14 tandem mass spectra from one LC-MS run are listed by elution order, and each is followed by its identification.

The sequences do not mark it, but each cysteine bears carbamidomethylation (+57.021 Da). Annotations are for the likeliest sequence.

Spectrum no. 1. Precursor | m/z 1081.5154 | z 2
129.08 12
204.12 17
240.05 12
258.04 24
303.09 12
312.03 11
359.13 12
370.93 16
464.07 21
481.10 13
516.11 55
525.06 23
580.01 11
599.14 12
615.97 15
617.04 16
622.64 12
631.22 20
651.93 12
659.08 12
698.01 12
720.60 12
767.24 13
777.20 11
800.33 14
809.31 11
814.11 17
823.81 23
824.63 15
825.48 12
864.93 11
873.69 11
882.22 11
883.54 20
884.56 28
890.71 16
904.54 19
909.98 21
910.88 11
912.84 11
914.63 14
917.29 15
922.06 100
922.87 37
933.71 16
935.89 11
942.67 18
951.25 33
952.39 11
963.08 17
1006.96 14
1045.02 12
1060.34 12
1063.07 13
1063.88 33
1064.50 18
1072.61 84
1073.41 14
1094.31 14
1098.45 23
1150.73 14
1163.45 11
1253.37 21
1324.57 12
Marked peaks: 631.22 = y6, 882.22 = y8 +HN, 1098.45 = y10 +SE, 1324.57 = y12 +II, 767.24 = b7, 951.25 = b9 +AI, 1064.50 = b10 +I, 516.11 = b5 or y5, 823.81 = y15^2+ or b15^2+, 1072.61 = p-18^2+, 952.39 = b9 13C
Peptide: IEGTDHNAIISEHNDLGNGR
Chance of being right: 0.90
Close rivals: nothing close
Calculated monoisotopic mass: 2161.0148 Da; Precursor error: +0.7 ppm; Observed mass: 2161.016 Da

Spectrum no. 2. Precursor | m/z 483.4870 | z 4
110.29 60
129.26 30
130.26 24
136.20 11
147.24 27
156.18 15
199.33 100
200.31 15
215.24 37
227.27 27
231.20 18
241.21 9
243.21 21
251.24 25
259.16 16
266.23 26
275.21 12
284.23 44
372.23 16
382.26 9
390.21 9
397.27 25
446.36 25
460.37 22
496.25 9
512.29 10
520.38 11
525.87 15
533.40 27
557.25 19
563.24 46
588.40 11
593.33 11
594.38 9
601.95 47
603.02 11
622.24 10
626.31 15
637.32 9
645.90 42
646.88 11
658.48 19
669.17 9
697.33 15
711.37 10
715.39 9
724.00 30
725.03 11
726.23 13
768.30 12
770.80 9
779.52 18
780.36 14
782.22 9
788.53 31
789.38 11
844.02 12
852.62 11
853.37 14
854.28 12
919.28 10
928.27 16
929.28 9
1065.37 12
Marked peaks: 147.24 = y1 +K, 284.23 = y2 +H, 397.27 = y3 +I, 512.29 = y4 +D, 626.31 = y5 +N, 697.33 = y6 +A, 1065.37 = y9 +HCA, 533.40 = y9^2+, 601.95 = y10^2+ +H, 658.48 = y11^2+ +I, 724.00 = y12^2+ +M, 788.53 = y13^2+ +E, 853.37 = y14^2+ +E, 227.27 = b2 +LL, 129.26 = y1-18, 266.23 = y2-18, 711.37 = b6-18, 199.33 = a2 or y3^2+, 768.30 = y7 or b13^2+, 110.29 = imm H
Peptide: LLEEMIHHCAANDIHK
Chance of being right: 0.99
Close rivals: nothing close
Calculated monoisotopic mass: 1929.9189 Da; Precursor error: -0.0 ppm; Observed mass: 1929.919 Da

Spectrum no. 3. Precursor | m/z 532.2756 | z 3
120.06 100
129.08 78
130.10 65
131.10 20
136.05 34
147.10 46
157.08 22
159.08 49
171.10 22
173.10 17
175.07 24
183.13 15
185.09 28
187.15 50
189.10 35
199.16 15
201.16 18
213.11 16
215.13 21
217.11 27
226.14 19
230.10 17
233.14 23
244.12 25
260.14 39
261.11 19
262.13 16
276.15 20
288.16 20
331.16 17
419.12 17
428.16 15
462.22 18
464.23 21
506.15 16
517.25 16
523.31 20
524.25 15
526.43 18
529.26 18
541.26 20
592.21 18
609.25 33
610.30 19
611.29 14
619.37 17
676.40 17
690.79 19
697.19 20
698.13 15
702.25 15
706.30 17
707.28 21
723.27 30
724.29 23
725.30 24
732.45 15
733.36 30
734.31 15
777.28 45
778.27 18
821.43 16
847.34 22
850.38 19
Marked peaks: 147.10 = y1 +K, 260.14 = y2 +I, 462.22 = y4 +SD, 609.25 = y5 +F, 723.27 = y6 +N, 541.26 = b5, 725.30 = b7 +PS, 129.08 = y1-18, 592.21 = y5-17, 706.30 = y6-17, 707.28 = b7-18, 526.43 = p-18^3+, 120.06 = imm F
Peptide: LDKPSPSFNFSDIK
Chance of being right: 0.99
Close rivals: nothing close
Calculated monoisotopic mass: 1593.8039 Da; Precursor error: +0.7 ppm; Observed mass: 1593.805 Da

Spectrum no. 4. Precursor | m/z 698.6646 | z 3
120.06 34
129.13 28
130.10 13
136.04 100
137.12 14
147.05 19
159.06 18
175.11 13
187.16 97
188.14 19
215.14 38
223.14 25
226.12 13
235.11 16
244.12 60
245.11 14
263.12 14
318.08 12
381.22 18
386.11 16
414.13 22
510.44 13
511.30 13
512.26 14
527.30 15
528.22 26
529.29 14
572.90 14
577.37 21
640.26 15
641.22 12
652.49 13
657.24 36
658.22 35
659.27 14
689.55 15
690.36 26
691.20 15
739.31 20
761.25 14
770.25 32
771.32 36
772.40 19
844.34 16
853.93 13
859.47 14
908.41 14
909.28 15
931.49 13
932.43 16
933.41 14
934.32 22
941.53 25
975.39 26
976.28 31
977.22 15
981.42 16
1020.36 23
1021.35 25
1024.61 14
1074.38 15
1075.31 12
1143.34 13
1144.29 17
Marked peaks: 147.05 = y1 +K, 244.12 = y2 +P, 381.22 = y3 +H, 528.22 = y4 +F, 657.24 = y5 +E, 770.25 = y6 +L, 933.41 = y7 +Y, 1020.36 = y8 +S, 215.14 = b2 +TL, 975.39 = b8, 1074.38 = b9 +V, 226.12 = y2-18, 640.26 = y5-17, 931.49 = y15-18^2+, 187.16 = a2, 120.06 = imm F, 136.04 = imm Y, 1075.31 = b9 13C
Peptide: TLYDHTDEVSYLEFHPK
Chance of being right: 0.99
Close rivals: nothing close
Calculated monoisotopic mass: 2092.9742 Da; Precursor error: -1.1 ppm; Observed mass: 2092.972 Da

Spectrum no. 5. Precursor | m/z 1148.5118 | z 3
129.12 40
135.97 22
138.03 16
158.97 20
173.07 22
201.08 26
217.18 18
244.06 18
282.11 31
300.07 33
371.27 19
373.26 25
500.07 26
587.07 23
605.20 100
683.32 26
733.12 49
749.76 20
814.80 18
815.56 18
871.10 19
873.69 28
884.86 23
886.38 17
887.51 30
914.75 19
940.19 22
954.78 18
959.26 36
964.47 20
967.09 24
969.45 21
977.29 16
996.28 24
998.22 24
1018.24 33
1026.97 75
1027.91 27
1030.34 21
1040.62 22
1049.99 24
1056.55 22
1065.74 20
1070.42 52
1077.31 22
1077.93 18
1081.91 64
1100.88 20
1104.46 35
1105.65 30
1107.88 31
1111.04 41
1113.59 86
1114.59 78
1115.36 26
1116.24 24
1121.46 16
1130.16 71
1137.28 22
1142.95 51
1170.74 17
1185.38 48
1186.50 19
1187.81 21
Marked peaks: 605.20 = y6, 733.12 = y7 +K, 1030.34 = y18^2+, 1130.16 = y20^2+ +AK, 1187.81 = y21^2+ +D, 1081.91 = y29^3+, 1111.04 = y30^3+ +S, 201.08 = b2 +IS, 300.07 = b3 +V, 371.27 = b4 +A, 1070.42 = b10, 1185.38 = b11 +D, 749.76 = b14^2+ +AKN, 814.80 = b15^2+ +E, 969.45 = b17^2+ +FY, 1026.97 = b18^2+ +D, 282.11 = b3-18, 173.07 = a2, 587.07 = y6-18 or a6, 135.97 = imm Y, 1186.50 = b11 13C
Peptide: ISVADEDKLVDAKNEFYDGDQDQDKPDSAES
Chance of being right: 0.90
Close rivals: nothing close
Calculated monoisotopic mass: 3442.5172 Da; Precursor error: -1.1 ppm; Observed mass: 3442.514 Da

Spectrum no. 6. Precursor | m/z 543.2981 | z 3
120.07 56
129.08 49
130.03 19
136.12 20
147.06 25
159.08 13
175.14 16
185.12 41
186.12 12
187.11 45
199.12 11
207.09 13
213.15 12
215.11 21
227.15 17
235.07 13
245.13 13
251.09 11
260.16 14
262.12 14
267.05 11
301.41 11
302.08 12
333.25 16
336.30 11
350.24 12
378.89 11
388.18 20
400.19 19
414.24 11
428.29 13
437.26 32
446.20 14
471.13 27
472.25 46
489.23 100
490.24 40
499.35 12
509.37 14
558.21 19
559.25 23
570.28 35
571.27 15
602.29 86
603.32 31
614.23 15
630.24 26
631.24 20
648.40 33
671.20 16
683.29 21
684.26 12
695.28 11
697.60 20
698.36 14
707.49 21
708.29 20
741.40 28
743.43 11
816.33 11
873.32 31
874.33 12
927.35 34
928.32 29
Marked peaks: 175.14 = y1 +R, 388.18 = y3 +NV, 489.23 = y4 +T, 602.29 = y5 +I, 816.33 = y7 +DV, 471.13 = b4, 927.35 = b8, 235.07 = a2, 245.13 = y4^2+ or b2-18, 570.28 = b5 or b10^2+, 683.29 = b6 or y12^2+, 136.12 = imm Y, 490.24 = y4 13C, 603.32 = y5 13C
Peptide: VYHAVIEDVITNVR
Chance of being right: 0.99
Close rivals: nothing close
Calculated monoisotopic mass: 1626.8730 Da; Precursor error: -0.3 ppm; Observed mass: 1626.872 Da

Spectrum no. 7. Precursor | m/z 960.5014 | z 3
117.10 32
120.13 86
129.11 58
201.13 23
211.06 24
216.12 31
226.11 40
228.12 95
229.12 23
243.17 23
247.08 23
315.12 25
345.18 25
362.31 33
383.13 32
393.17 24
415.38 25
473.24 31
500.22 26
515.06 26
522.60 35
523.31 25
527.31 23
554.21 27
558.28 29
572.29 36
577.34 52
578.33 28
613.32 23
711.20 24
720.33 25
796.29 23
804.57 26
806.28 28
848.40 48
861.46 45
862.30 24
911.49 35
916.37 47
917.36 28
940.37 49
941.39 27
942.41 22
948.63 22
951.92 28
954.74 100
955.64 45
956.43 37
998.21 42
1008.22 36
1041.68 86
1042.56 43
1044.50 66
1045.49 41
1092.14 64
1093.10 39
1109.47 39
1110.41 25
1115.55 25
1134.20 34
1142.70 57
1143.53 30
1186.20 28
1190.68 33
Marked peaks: 362.31 = y3 +SKK, 848.40 = y8, 1044.50 = y10 +PV, 1115.55 = y11 +A, 558.28 = y11^2+, 1134.20 = y21^2+, 1190.68 = y22^2+ +I, 243.17 = b2 +NK, 201.13 = b4^2+ +GT, 500.22 = b5 +V, 613.32 = b6 +I, 515.06 = b10^2+, 129.11 = y1-18, 345.18 = y3-17, 796.29 = y15^2+ or b8-17, 954.74 = p-18^3+, 120.13 = imm F, 1045.49 = y10 13C
Peptide: NKGTVISLQSFLCNSDAPVGTTQVSKK
Chance of being right: 0.90
Close rivals: nothing close
Calculated monoisotopic mass: 2878.4859 Da; Precursor error: -1.2 ppm; Observed mass: 2878.482 Da

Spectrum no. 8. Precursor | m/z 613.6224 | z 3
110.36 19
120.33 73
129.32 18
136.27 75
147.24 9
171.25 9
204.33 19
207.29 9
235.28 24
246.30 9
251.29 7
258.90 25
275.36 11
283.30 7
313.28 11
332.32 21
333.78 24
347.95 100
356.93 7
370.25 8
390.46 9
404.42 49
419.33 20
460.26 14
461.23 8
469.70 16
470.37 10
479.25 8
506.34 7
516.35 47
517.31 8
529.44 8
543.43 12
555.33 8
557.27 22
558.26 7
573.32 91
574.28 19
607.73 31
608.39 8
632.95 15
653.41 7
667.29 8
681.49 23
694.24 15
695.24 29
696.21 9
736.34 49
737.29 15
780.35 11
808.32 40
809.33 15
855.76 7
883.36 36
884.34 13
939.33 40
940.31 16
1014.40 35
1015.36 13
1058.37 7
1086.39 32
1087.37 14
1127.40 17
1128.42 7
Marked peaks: 147.24 = y1 +K, 204.33 = y2 +G, 275.36 = y3 +A, 332.32 = y4 +G, 419.33 = y5 +S, 516.35 = y6 +P, 258.90 = y6^2+, 573.32 = y7 +G, 736.34 = y8 +Y, 883.36 = y9 +F, 1014.40 = y10 +M, 1127.40 = y11 +L, 632.95 = y12^2+ +H, 681.49 = y13^2+ +P, 855.76 = y16^2+ +SDF, 356.93 = b6^2+, 313.28 = b3-18, 460.26 = b4-18, 557.27 = b5-18, 694.24 = b6-18, 695.24 = b6-17, 808.32 = b7-17, 543.43 = b9-18^2+, 653.41 = b11-18^2+, 607.73 = p-18^3+, 110.36 = imm H, 120.33 = imm F, 136.27 = imm Y, 517.31 = y6 13C, 574.28 = y7 13C, 696.21 = b6-17 13C, 737.29 = y8 13C, 809.33 = b7-17 13C, 884.34 = y9 13C, 1015.36 = y10 13C, 1128.42 = y11 13C
Peptide: QSDFPHLMFYGPSGAGK
Chance of being right: 0.99
Close rivals: nothing close
Calculated monoisotopic mass: 1837.8458 Da; Precursor error: -0.2 ppm; Observed mass: 1837.845 Da

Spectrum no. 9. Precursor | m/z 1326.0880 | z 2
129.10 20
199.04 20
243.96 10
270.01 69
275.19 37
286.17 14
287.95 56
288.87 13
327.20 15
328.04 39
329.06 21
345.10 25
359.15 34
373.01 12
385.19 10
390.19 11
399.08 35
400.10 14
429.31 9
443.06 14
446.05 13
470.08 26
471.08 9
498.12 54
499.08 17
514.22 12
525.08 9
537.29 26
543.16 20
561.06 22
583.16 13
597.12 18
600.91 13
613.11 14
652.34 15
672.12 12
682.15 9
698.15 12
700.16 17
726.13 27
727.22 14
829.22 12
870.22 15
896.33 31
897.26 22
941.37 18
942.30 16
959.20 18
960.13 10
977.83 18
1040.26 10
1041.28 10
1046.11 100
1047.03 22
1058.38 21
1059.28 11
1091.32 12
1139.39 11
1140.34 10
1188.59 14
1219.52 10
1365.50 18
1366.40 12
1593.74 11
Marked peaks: 275.19 = y2 +KK, 390.19 = y3 +D, 537.29 = y4 +F, 652.34 = y5 +D, 896.33 = y7 +PF, 1593.74 = y13, 1046.11 = y18^2+, 287.95 = b3 +DTA, 359.15 = b4 +A, 446.05 = b5 +S, 561.06 = b6 +D, 959.20 = b10, 1058.38 = b11 +V, 129.10 = y1-18, 199.04 = b2-18, 270.01 = b3-18, 543.16 = b6-18, 870.22 = b9-18, 941.37 = b10-18, 1040.26 = b11-18, 1139.39 = y9 or b12-18, 1365.50 = y11 or b14-18, 897.26 = y7 13C, 960.13 = b10 13C, 1059.28 = b11 13C
Peptide: DTAASDPDDAVVEPEENPFDFDKK
Chance of being right: 0.99
Close rivals: nothing close
Calculated monoisotopic mass: 2650.1559 Da; Precursor error: +2.1 ppm; Observed mass: 2650.161 Da

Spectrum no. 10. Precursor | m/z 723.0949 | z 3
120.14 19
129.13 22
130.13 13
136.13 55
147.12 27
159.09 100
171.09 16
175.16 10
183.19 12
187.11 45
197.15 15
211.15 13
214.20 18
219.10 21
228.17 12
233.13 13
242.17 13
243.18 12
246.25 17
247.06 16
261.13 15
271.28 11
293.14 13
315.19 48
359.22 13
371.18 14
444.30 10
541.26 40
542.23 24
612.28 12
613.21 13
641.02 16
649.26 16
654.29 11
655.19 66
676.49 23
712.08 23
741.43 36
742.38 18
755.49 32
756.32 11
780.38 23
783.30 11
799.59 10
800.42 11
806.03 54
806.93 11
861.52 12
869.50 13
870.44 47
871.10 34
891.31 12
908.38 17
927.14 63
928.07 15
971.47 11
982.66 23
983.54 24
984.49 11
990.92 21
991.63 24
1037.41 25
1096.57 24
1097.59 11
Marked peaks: 147.12 = y1 +K, 246.25 = y2 +V, 359.22 = y3 +L, 741.43 = y7, 371.18 = y7^2+, 869.50 = y8 +K, 983.54 = y9 +N, 1096.57 = y10 +L, 676.49 = y13^2+ +AAL, 712.08 = y14^2+ +A, 755.49 = y15^2+ +S, 806.03 = y16^2+ +T, 927.14 = y18^2+ +LE, 990.92 = y19^2+ +Q, 187.11 = b2 +SV, 315.19 = b3 +Q, 228.17 = y2-18, 159.09 = a2, 641.02 = y12^2+ or b13-18^2+, 870.44 = y17^2+ or b9-17, 742.38 = y7 13C, 984.49 = y9 13C, 1097.59 = y10 13C
Peptide: SVQLETSAAALLNKPVSVLVK
Chance of being right: 0.99
Close rivals: nothing close
Calculated monoisotopic mass: 2166.2624 Da; Precursor error: +0.2 ppm; Observed mass: 2166.263 Da

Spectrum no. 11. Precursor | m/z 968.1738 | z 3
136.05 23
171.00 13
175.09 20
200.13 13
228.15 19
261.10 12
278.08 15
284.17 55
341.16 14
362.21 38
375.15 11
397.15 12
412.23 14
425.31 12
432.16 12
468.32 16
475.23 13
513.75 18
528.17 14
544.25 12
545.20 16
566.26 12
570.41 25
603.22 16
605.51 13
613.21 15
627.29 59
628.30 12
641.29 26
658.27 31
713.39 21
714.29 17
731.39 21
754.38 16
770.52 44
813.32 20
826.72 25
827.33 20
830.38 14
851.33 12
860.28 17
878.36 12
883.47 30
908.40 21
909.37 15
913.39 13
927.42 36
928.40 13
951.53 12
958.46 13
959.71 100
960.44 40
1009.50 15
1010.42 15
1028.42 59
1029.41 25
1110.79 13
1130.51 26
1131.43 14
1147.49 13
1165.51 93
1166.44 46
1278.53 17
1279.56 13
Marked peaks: 362.21 = y3 +SQK, 475.23 = y4 +L, 603.22 = y5 +Q, 731.39 = y6 +Q, 830.38 = y7 +V, 958.46 = y8 +Q, 1130.51 = y10 +GD, 658.27 = y12^2+ +NA, 228.15 = b2 +QV, 341.16 = b3 +I, 412.23 = b4 +A, 913.39 = b8, 851.33 = b15^2+, 713.39 = y6-18, 1009.50 = b9-17, 200.13 = a2, 136.05 = imm Y, 1131.43 = y10 13C
Peptide: QVIALNNCLLALYTNAGDQVQQLSQK
Chance of being right: 0.90
Close rivals: nothing close
Calculated monoisotopic mass: 2901.5018 Da; Precursor error: -0.8 ppm; Observed mass: 2901.500 Da

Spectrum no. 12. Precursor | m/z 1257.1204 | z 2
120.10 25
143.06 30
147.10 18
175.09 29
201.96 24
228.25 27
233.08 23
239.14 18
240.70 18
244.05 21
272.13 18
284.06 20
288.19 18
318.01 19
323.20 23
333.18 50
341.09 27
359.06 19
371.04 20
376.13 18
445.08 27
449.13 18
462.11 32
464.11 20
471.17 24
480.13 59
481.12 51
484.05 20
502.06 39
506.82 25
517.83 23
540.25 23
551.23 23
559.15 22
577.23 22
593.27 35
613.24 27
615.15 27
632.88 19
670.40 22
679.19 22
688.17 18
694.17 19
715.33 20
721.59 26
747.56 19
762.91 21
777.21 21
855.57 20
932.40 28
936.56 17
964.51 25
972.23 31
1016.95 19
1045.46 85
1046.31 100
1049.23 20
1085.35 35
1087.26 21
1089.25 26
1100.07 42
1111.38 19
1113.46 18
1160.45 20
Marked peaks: 175.09 = y1 +R, 333.18 = y3 +GT, 480.13 = y4 +F, 593.27 = y5 +L, 721.59 = y6 +Q, 1045.46 = y9 +PNL, 1160.45 = y10 +D, 359.06 = b4, 341.09 = b4-18, 932.40 = b9-18, 143.06 = a2, 120.10 = imm F
Peptide: AVSTFLMSLNSSDDPNLQLFGTR
Chance of being right: 0.90
Close rivals: nothing close
Calculated monoisotopic mass: 2512.2268 Da; Precursor error: -0.2 ppm; Observed mass: 2512.226 Da

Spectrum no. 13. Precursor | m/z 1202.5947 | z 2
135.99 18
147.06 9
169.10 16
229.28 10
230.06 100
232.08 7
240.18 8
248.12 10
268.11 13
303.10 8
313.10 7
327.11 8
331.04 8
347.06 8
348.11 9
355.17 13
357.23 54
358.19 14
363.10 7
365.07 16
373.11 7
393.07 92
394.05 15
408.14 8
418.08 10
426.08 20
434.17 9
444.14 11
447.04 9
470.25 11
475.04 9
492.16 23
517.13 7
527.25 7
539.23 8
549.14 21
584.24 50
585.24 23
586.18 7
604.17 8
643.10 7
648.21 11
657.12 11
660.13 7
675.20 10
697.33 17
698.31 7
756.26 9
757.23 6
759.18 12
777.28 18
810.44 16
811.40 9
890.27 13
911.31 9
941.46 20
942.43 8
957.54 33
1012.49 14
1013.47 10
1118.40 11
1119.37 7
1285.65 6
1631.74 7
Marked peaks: 147.06 = y1 +K, 357.23 = y3 +PL, 470.25 = y4 +L, 527.25 = y5 +G, 584.24 = y6 +G, 697.33 = y7 +I, 810.44 = y8 +L, 941.46 = y9 +M, 1012.49 = y10 +A, 1285.65 = y12 +CL, 373.11 = b4, 444.14 = b5 +A, 604.17 = b6 +C, 675.20 = b7 +A, 1119.37 = b11, 240.18 = b3-18, 355.17 = b4-18, 426.08 = b5-18, 657.12 = b7-18, 756.26 = b8-18, 230.06 = a3, 358.19 = y3 13C, 585.24 = y6 13C, 698.31 = y7 13C, 811.40 = y8 13C, 942.43 = y9 13C, 1013.47 = y10 13C
Peptide: GSIDACAVNCACLAMLIGGLPLK
Chance of being right: 0.99
Close rivals: nothing close
Calculated monoisotopic mass: 2403.1783 Da; Precursor error: -1.4 ppm; Observed mass: 2403.175 Da

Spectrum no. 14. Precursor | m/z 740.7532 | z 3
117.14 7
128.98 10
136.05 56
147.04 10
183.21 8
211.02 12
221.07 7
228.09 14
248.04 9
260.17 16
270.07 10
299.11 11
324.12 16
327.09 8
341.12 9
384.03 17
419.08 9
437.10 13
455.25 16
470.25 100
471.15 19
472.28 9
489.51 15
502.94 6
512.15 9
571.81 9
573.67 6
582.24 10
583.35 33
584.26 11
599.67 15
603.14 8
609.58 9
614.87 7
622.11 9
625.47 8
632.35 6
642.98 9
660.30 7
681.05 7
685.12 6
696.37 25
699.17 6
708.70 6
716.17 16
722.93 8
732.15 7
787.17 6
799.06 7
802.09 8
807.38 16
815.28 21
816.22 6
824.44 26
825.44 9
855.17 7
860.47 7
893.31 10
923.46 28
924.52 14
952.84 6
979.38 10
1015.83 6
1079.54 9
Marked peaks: 147.04 = y1 +K, 260.17 = y2 +L, 470.25 = y4 +PI, 583.35 = y5 +L, 696.37 = y6 +L, 824.44 = y7 +Q, 923.46 = y8 +V, 512.15 = y9^2+ +V, 1079.54 = y10 +G, 622.11 = y11^2+ +Y, 248.04 = b2 +SC, 603.14 = b5 +IQN, 716.17 = b6 +L, 815.28 = b7 +V, 599.67 = b10^2+ +YYG, 128.98 = y1-18, 807.38 = y7-17, 699.17 = b6-17, 136.05 = imm Y, 471.15 = y4 13C, 584.26 = y5 13C, 816.22 = b7 13C, 825.44 = y7 13C
Peptide: SCIQNLVYYGVVQLLPILK
Chance of being right: 0.99
Close rivals: nothing close
Calculated monoisotopic mass: 2219.2388 Da; Precursor error: -0.5 ppm; Observed mass: 2219.238 Da

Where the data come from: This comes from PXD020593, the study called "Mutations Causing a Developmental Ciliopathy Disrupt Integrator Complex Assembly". Species in the dataset: Drosophila melanogaster and Homo sapiens. Experimental condition: strain: S2. Digestion of the proteins employed trypsin. Note that the instrument was Orbitrap Fusion. Fragment masses are of low resolution, good to about 0.5 m/z.